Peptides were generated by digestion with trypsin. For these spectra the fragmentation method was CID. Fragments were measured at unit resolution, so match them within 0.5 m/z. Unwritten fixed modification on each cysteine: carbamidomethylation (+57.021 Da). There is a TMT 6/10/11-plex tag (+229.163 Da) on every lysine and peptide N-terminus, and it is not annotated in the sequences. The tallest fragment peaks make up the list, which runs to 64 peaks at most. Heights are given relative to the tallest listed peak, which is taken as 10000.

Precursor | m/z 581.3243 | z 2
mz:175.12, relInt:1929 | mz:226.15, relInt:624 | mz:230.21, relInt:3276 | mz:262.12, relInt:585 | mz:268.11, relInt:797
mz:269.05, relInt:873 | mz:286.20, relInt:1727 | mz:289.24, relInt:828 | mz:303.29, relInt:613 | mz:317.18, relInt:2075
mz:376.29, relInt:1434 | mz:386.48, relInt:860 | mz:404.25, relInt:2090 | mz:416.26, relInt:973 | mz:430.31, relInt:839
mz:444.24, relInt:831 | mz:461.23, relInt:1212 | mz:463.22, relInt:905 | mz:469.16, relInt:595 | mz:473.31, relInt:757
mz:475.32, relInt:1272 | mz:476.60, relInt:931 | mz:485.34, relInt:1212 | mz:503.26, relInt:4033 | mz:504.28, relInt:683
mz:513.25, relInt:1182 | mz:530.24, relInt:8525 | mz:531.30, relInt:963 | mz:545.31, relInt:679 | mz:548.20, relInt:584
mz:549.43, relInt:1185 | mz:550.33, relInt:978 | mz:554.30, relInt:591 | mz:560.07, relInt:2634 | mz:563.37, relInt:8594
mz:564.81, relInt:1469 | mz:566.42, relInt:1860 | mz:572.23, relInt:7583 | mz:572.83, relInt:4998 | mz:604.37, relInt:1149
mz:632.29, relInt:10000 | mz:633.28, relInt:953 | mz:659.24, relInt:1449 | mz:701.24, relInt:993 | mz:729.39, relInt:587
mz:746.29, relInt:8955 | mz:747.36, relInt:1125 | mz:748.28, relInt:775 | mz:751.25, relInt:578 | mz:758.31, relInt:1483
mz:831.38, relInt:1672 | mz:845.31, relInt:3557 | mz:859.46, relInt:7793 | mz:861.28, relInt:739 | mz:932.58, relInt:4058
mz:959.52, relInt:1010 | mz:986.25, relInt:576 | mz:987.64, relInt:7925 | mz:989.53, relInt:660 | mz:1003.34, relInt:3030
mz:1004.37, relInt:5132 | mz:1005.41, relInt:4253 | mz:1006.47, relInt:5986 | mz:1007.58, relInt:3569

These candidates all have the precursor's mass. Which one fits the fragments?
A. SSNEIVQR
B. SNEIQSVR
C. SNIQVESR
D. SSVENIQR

Answer: D

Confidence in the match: near certain
Ions assigned:
* 175.12 = y1
* 286.20 = y2-NH3
* 289.24 = a1
* 303.29 = y2
* 317.18 = b1
* 376.29 = a2
* 404.25 = b2
* 416.26 = y3
* 475.32 = a3
* 485.34 = b3-H2O
* 503.26 = b3
* 504.28 = b3 iso1
* 513.25 = y4-NH3
* 530.24 = y4
* 531.30 = y4 iso1
* 572.23 = precursor-H2O^2+
* 632.29 = b4
* 633.28 = b4 iso1
* 659.24 = y5
* 729.39 = b5-NH3
* 746.29 = b5
* 747.36 = b5 iso1
* 758.31 = y6
* 845.31 = y7
* 859.46 = b6
* 959.52 = a7
* 987.64 = b7